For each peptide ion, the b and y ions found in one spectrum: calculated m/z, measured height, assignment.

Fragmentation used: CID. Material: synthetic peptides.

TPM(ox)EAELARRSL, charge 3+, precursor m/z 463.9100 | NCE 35
199.108 / 9 (b2)
301.690 / 3 (y5++)
358.232 / 30 (y6++)
422.754 / 6 (y7++)
458.272 / 36 (y8++)
522.793 / 48 (y9++)
596.311 / 100 (y10++)
644.838 / 21 (y11++)
675.265 / 3 (b6)

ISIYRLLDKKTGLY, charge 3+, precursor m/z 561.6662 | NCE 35
182.081 / 2 (y1)
201.123 / 2 (b2)
355.216 / 4 (y6++)
581.329 / 2 (y5)
603.864 / 2 (y10++)
685.396 / 13 (y11++)
694.917 / 6 (b12++)
709.424 / 6 (y6)
741.938 / 43 (y12++)
746.456 / 2 (b6)
751.459 / 12 (b13++)
785.454 / 100 (y13++)
824.451 / 4 (y7)
974.567 / 4 (b8)

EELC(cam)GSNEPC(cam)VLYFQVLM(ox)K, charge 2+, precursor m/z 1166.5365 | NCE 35
407.232 / 6 (y3)
506.301 / 5 (y4)
532.207 / 2 (b4)
634.359 / 7 (y5)
676.261 / 1 (b6)
781.428 / 21 (y6)
790.304 / 2 (b7)
900.937 / 31 (y15++)
919.346 / 17 (b8)
944.491 / 36 (y7)
980.952 / 12 (y16++)
1037.494 / 14 (y17++)
1057.575 / 25 (y8)
1156.643 / 3 (y9)
1275.498 / 8 (b11)
1316.674 / 2 (y10)
1388.582 / 11 (b12)
1413.727 / 100 (y11)
1542.770 / 13 (y12)
1551.645 / 8 (b13)
1656.812 / 8 (y13)
1698.714 / 5 (b14)
1743.844 / 3 (y14)
1800.866 / 6 (y15)
1826.772 / 3 (b15)
1925.841 / 4 (b16)

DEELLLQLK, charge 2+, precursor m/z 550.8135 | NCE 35
245.077 / 28 (b2)
260.197 / 12 (y2)
374.119 / 37 (b3)
388.255 / 41 (y3)
428.779 / 5 (y7++)
487.203 / 43 (b4)
493.300 / 5 (y8++)
501.340 / 100 (y4)
600.288 / 50 (b5)
614.424 / 64 (y5)
713.372 / 38 (b6)
727.508 / 47 (y6)
841.430 / 13 (b7)
856.550 / 55 (y7)
954.514 / 18 (b8)

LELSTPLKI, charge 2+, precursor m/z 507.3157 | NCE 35
243.134 / 98 (b2)
260.197 / 17 (y2)
329.710 / 4 (y6++)
356.218 / 19 (b3)
386.252 / 10 (y7++)
441.768 / 100 (b8++)
443.250 / 17 (b4)
450.774 / 17 (y8++)
470.334 / 88 (y4)
544.298 / 44 (b5)
571.381 / 21 (y5)
641.350 / 4 (b6)
658.413 / 35 (y6)
754.435 / 23 (b7)
771.497 / 98 (y7)
882.529 / 67 (b8)
900.540 / 8 (y8)